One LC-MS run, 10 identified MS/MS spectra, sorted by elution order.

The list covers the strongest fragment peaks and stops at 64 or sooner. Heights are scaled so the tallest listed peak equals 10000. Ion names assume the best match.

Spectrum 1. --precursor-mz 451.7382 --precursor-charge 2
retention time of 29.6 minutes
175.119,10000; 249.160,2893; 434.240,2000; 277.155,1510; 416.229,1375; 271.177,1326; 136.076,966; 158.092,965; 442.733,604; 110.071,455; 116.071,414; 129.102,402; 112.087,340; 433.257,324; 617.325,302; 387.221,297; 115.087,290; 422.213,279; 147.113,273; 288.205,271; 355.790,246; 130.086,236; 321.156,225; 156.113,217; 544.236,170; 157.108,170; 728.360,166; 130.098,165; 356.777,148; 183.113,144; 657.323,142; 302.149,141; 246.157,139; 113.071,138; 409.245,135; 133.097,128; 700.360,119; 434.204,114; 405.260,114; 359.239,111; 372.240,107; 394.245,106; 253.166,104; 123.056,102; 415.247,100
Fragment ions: 175.119 = y1 +R, 246.157 = y2 +A, 359.239 = y3 +L, 617.325 = y5 +EE, 387.221 = y6++ +R, 544.236 = b4, 657.323 = b5 +L, 728.360 = b6 +A, 157.108 = y1-H2O, 158.092 = y1-NH3, 700.360 = a6, 442.733 = precursor-H2O++, 112.087 = imm R-NH3
Candidate sequences: {"EREELAR": "98%"}
PTMs: none; Calculated mass: 901.4617 Da; Order not shown by the fragments: none

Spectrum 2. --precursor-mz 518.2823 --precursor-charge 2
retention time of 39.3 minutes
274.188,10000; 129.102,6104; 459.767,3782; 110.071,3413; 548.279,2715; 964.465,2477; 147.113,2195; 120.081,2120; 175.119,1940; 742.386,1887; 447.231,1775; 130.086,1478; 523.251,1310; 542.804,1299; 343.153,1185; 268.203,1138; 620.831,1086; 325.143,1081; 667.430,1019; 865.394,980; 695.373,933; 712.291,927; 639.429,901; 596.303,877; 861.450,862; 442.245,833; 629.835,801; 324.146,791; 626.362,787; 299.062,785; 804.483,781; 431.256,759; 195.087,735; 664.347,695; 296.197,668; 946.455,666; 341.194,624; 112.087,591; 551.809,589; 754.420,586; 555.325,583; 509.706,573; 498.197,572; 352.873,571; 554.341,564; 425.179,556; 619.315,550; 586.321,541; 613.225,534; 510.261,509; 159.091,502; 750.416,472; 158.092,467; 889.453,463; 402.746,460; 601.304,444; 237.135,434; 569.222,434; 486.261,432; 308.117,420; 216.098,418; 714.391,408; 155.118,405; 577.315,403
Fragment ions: 147.113 = y1 +K, 750.416 = y7, 742.386 = b7, 889.453 = b8 +F, 129.102 = y1-H2O, 130.086 = y1-NH3, 861.450 = y8-H2O, 714.391 = a7, 112.087 = imm R-NH3, 120.081 = imm F
Candidate sequences: {"REGITQGFK": "90%"}
PTMs: none; Calculated mass: 1034.5509 Da; Order not shown by the fragments: R1-E2, G3-G7

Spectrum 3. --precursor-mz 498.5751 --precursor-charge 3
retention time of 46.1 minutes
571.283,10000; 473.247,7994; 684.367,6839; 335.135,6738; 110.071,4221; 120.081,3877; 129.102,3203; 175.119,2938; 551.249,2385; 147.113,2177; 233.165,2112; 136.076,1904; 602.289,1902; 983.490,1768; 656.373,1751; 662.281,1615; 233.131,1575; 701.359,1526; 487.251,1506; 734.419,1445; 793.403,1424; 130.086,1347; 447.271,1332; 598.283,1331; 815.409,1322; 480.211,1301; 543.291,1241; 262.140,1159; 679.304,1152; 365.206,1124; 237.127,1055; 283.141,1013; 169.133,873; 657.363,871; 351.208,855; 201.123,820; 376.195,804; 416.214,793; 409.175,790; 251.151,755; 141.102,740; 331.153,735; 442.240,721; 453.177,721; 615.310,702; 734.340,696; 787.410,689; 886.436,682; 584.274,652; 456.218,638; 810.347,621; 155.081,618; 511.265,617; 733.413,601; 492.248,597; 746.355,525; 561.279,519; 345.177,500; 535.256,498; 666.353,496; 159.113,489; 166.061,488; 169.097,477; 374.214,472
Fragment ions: 147.113 = y1 +K, 262.140 = y2 +D, 409.175 = y3 +M[Oxidation], 480.211 = y4 +A, 551.249 = y5 +A, 679.304 = y6 +Q, 810.347 = y7 +M, 442.240 = b4, 571.283 = b5 +E, 684.367 = b6 +I, 815.409 = b7 +M, 129.102 = y1-H2O, 130.086 = y1-NH3, 345.177 = y3-CH4SO, 416.214 = y4-CH4SO, 487.251 = y5-CH4SO, 615.310 = y6-CH4SO, 662.281 = y6-NH3, 331.153 = y6-H2O++, 746.355 = y7-CH4SO, 120.081 = b2-NH3++, 666.353 = b6-H2O, 543.291 = a5, 656.373 = a6, 787.410 = a7
Candidate sequences: {"VRDAEIMQAAM[Oxidation]DK": "99%"}
PTMs: oxidation on M11; Calculated mass: 1492.7014 Da; Order not shown by the fragments: V1-A4
Looks chimeric with: M[Oxidation]IIHPGQVEPSNR (3+, m/z 498.59): 175.119 = y1, 376.195 = y3, 473.247 = y4, 602.289 = y5, 701.359 = y6, 793.403 = b7, 886.436 = y8, 983.490 = y9

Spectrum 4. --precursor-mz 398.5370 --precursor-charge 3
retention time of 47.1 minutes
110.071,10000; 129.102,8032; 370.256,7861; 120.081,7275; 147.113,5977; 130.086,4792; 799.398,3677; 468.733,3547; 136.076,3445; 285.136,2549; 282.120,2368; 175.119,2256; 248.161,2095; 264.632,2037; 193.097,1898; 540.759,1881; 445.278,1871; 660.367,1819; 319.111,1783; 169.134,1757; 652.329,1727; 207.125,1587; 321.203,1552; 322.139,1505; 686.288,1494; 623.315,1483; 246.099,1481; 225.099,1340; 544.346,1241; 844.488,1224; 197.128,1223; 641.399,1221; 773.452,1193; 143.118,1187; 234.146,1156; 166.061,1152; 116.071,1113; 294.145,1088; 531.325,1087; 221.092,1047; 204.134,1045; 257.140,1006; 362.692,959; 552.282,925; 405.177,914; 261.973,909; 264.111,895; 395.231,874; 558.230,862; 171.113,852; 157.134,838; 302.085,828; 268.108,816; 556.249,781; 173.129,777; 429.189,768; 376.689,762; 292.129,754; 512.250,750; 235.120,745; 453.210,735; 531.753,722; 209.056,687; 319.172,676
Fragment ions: 147.113 = y1 +K, 248.161 = y2 +T, 395.231 = y3 +F, 652.329 = y5 +EQ, 799.398 = y6 +F, 468.733 = y7++ +H, 512.250 = y8++ +S, 540.759 = y9++ +G, 171.113 = b2 +LG, 129.102 = y1-H2O, 130.086 = y1-NH3, 116.071 = y2-NH3++, 531.753 = y9-H2O++, 143.118 = a2, 264.111 = int. GSH-H2O, 282.120 = int. GSH, 405.177 = int. FEQ, 429.189 = int. GSHF, 110.071 = imm H, 120.081 = imm F
Candidate sequences: {"LGSHFEQFTK": "99%"}
PTMs: none; Calculated mass: 1192.5877 Da; Order not shown by the fragments: E6-Q7
Looks chimeric with: MGYALEEVRK (3+, m/z 399.21): 531.325 = y4, 660.367 = y5, 773.452 = y6, 844.488 = y7

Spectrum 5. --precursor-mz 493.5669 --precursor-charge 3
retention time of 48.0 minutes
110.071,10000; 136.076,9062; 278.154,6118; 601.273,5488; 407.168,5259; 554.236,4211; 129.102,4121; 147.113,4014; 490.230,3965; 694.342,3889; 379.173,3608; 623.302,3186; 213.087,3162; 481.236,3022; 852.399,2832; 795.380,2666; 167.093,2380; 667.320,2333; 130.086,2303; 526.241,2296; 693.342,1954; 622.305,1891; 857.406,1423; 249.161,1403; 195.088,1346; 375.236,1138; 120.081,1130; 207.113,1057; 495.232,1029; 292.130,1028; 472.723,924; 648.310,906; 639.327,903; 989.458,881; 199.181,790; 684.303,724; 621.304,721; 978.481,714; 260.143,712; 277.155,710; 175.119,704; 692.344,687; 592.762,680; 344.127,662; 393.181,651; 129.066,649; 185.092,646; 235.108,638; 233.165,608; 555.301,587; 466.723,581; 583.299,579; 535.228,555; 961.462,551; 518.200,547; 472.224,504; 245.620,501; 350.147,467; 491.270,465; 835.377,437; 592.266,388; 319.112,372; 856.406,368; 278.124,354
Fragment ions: 147.113 = y1 +K, 278.154 = y2 +M, 393.181 = y3 +D, 490.230 = y4 +P, 245.620 = y4++, 213.087 = b2 +[Gln->pyro-Glu]-QT, 407.168 = b4 +GH, 554.236 = b5 +F, 667.320 = b6 +L, 795.380 = b7 +Q, 852.399 = b8 +G, 989.458 = b9 +H, 495.232 = b9++, 601.273 = b11++ +PD, 129.102 = y1-H2O, 130.086 = y1-NH3, 260.143 = y2-H2O, 472.224 = y4-H2O, 835.377 = b8-NH3, 592.266 = b11-H2O++, 592.762 = b11-NH3++, 185.092 = a2, 379.173 = a4, 526.241 = a5, 639.327 = a6, 961.462 = a9, 167.093 = int. GH-CO, 195.088 = int. GH, 344.127 = int. PDM, 350.147 = int. HPD, 110.071 = imm H, 120.081 = imm F
Candidate sequences: {"[Gln->pyro-Glu]-QTGHFLQGHPDMK": "99%"}
PTMs: cyclisation to pyroglutamate on the N-terminus; Calculated mass: 1477.6772 Da; Order not shown by the fragments: Q1-T2, G3-H4
Looks chimeric with: GAYAMDISR (2+, m/z 492.23): 129.066 = b2, 175.119 = y1, 292.130 = b3, 375.236 = y3, 621.304 = y5, 692.344 = y6

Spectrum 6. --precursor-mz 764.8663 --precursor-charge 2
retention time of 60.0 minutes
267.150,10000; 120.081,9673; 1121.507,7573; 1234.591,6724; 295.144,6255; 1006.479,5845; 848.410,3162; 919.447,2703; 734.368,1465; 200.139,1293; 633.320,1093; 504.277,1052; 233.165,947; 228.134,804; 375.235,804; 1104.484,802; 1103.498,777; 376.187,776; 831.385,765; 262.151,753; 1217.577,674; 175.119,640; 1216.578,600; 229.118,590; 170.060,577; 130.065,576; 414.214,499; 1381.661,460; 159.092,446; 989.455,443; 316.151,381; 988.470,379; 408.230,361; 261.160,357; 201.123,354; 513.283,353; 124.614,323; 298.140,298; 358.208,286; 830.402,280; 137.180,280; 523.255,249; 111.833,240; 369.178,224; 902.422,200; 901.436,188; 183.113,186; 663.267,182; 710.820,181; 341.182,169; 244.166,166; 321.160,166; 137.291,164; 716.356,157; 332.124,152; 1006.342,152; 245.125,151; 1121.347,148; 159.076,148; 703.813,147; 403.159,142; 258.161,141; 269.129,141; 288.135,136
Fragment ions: 175.119 = y1 +R, 262.151 = y2 +S, 375.235 = y3 +I, 504.277 = y4 +E, 633.320 = y5 +E, 734.368 = y6 +T, 848.410 = y7 +N, 919.447 = y8 +A, 1006.479 = y9 +S, 1121.507 = y10 +D, 1234.591 = y11 +L, 1381.661 = y12 +F, 295.144 = b2 +FF, 408.230 = b3 +L, 523.255 = b4 +D, 245.125 = y2-NH3, 358.208 = y3-NH3, 716.356 = y6-H2O, 830.402 = y7-H2O, 831.385 = y7-NH3, 901.436 = y8-H2O, 902.422 = y8-NH3, 988.470 = y9-H2O, 989.455 = y9-NH3, 1103.498 = y10-H2O, 1104.484 = y10-NH3, 1216.578 = y11-H2O, 267.150 = a2, 159.076 = int. SA, 183.113 = int. IS-H2O, 201.123 = int. IS, 229.118 = int. LD, 233.165 = int. FL-CO, 261.160 = int. FL, 298.140 = int. LDS-H2O, 316.151 = int. LDS, 376.187 = int. FLD, 120.081 = imm F, 1217.577 = y11-H2O 13C
Candidate sequences: {"FFLDSANTEEISR": "99%"}
PTMs: none; Calculated mass: 1527.7205 Da; Order not shown by the fragments: none

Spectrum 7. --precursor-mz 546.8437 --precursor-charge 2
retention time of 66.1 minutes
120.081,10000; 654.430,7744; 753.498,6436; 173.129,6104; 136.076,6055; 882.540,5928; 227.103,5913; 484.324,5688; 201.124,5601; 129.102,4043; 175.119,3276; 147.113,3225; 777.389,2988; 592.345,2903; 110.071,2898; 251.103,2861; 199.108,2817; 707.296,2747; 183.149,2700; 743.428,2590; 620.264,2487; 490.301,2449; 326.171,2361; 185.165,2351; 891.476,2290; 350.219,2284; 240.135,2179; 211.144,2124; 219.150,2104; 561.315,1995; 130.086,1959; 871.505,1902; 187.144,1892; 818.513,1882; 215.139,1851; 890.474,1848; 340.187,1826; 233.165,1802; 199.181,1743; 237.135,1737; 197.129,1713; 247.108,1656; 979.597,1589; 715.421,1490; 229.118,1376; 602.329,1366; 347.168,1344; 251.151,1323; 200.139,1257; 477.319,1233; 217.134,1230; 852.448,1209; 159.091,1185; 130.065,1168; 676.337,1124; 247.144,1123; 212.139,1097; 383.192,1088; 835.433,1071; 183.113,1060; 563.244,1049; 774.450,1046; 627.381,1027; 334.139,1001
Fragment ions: 175.119 = y1 +R, 484.324 = y4 +PVL, 654.430 = y6 +GI, 753.498 = y7 +V, 882.540 = y8 +E, 979.597 = y9 +P, 490.301 = y9++, 211.144 = b2 +LP, 340.187 = b3 +E, 183.149 = a2, 326.171 = int. PEV, 383.192 = int. PEVG
Candidate sequences: {"LPEVGIPVLR": "99%"}
PTMs: none; Calculated mass: 1091.6703 Da; Order not shown by the fragments: G5-I6, P7-L9

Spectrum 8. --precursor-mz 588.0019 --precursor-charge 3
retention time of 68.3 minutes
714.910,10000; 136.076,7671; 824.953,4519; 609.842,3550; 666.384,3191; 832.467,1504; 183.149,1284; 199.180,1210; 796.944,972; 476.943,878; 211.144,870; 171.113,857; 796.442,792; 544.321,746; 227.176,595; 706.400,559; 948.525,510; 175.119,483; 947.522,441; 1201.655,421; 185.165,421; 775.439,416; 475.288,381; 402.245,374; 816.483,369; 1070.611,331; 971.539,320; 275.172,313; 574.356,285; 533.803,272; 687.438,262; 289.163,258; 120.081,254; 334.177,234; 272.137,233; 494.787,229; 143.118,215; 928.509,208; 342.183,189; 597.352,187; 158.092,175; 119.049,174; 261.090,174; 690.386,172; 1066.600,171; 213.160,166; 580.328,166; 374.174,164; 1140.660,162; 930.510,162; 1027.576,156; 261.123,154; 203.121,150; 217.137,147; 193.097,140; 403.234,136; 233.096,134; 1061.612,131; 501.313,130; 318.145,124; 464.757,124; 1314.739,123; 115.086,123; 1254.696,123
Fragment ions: 175.119 = y1 +R, 289.163 = y3 +GG, 402.245 = y4 +L, 501.313 = y5 +V, 832.467 = y8 +PSF, 494.787 = y9++ +R, 609.842 = y11++ +MV, 666.384 = y12++ +L, 714.910 = y13++ +P, 476.943 = y13+++, 796.442 = y14++ +Y, 824.953 = y15++ +G, 171.113 = b2 +IG, 334.177 = b3 +Y, 1027.576 = b9, 158.092 = y1-NH3, 272.137 = y3-NH3, 971.539 = y9-NH3, 1070.611 = y10-NH3, 1201.655 = y11-NH3, 1314.739 = y12-NH3, 706.400 = y13-NH3++, 143.118 = a2, 183.149 = int. PL-CO, 185.165 = int. VL-CO, 211.144 = int. PL, 213.160 = int. VL, 261.123 = int. YP, 318.145 = int. GYP, 342.183 = int. PLM, 597.352 = int. PLMVR, 120.081 = imm F, 136.076 = imm Y, 796.944 = y14++ 13C
Candidate sequences: {"IGYPLMVRPSFVLGGR": "99%"}
PTMs: none; Calculated mass: 1760.9760 Da; Order not shown by the fragments: M6-V7, S10-F11

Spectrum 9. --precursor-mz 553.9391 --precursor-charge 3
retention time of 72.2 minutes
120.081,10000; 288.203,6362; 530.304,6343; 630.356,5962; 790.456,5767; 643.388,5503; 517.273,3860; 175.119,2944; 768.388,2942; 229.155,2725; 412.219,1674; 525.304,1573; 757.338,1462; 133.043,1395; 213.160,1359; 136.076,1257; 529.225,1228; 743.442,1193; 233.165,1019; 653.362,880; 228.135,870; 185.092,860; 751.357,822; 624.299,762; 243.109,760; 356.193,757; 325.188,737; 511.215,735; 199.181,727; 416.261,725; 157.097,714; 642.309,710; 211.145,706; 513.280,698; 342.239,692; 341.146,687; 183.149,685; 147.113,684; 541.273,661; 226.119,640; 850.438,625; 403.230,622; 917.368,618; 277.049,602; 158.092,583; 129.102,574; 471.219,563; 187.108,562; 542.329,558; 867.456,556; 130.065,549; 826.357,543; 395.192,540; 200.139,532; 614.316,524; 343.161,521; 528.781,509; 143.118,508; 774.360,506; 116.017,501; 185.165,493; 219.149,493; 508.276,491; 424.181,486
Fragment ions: 175.119 = y1 +R, 288.203 = y2 +I, 403.230 = y3 +D, 517.273 = y4 +N, 630.356 = y5 +I, 743.442 = y6 +I, 185.092 = b2 +SP, 529.225 = b5 +QDT, 642.309 = b6 +I, 757.338 = b7 +D, 917.368 = b8 +C[Carbamidomethyl], 158.092 = y1-NH3, 511.215 = b5-H2O, 624.299 = b6-H2O, 157.097 = a2, 614.316 = a6, 341.146 = int. PQD, 343.161 = int. IND, 133.043 = imm C(cam)
Candidate sequences: {"SPQDTIDC[Carbamidomethyl]IINDIR": "99%"}
PTMs: carbamidomethylation on C8; Calculated mass: 1658.7934 Da; Order not shown by the fragments: S1-P2, Q3-T5

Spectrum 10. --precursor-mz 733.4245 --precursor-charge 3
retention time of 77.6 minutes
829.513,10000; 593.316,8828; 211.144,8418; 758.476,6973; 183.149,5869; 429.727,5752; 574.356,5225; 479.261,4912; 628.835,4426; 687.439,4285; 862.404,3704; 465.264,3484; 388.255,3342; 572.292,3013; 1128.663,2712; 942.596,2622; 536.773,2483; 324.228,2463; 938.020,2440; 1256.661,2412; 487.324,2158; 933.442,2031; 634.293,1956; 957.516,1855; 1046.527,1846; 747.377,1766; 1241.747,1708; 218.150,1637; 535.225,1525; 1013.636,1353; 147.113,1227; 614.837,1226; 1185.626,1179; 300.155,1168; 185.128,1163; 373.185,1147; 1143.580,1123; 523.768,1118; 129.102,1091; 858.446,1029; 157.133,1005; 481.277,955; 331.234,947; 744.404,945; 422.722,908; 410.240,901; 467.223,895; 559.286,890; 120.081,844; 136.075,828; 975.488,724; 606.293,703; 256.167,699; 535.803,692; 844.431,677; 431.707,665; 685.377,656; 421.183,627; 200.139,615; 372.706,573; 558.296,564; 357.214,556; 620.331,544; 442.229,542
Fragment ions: 147.113 = y1 +K, 218.150 = y2 +A, 331.234 = y3 +L, 388.255 = y4 +G, 487.324 = y5 +V, 574.356 = y6 +S, 687.439 = y7 +L, 758.476 = y8 +A, 829.513 = y9 +A, 942.596 = y10 +L, 1013.636 = y11 +A, 1128.663 = y12 +D, 1241.747 = y13 +L, 938.020 = y19++, 211.144 = b2 +LP, 324.228 = b3 +L, 744.404 = b7, 372.706 = b7++, 858.446 = b8 +N, 429.727 = b8++, 957.516 = b9 +V, 479.261 = b9++, 535.803 = b10++ +L, 1185.626 = b11 +D, 593.316 = b11++, 1256.661 = b12 +A, 628.835 = b12++, 685.377 = b13++ +L, 129.102 = y1-H2O, 200.139 = y2-H2O, 183.149 = a2, 157.133 = int. AL-CO, 185.128 = int. AL, 256.167 = int. ALA, 300.155 = int. LDA, 357.214 = int. LSVG, 421.183 = int. PGEH, 442.229 = int. NVLD, 535.225 = int. PGEHN, 634.293 = int. PGEHNV
Candidate sequences: {"LPLPGEHNVLDALAALSVGLAK": "99%"}
PTMs: none; Calculated mass: 2197.2471 Da; Order not shown by the fragments: L1-P2, P4-H7

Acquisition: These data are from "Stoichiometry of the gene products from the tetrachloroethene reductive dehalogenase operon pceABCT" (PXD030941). Sample species: Dehalobacter restrictus. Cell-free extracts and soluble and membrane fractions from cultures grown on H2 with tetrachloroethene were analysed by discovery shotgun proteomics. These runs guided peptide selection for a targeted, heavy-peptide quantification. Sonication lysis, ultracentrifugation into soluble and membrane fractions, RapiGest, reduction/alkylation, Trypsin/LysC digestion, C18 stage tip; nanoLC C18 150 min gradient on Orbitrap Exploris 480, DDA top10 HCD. Digestion was done with trypsin. Spectra were acquired by HCD fragmentation; the instrument was Orbitrap Exploris 480.